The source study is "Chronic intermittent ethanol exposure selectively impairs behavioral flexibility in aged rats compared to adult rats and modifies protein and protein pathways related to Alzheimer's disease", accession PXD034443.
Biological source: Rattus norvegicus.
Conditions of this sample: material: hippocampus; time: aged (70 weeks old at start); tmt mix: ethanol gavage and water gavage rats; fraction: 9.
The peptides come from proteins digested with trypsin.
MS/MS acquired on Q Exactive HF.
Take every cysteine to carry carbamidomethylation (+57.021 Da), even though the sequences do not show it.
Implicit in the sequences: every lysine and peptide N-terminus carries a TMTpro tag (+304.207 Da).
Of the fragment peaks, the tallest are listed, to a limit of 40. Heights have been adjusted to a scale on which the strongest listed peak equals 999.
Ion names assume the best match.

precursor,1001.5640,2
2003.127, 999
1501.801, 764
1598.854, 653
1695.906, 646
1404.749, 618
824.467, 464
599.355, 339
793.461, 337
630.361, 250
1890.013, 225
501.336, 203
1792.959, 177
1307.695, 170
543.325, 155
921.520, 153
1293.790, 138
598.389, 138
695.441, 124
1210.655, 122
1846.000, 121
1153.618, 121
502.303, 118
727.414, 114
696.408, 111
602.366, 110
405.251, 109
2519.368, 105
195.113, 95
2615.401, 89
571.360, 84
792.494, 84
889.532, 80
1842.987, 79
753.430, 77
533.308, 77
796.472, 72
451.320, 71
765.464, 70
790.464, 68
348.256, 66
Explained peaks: 451.320 -> y1 | 790.464 -> b5 | 889.532 -> b6
Best match: TADVVVMMLDATK - 75% / something else - 25%
Precursor neutral mass: 2001.113 Da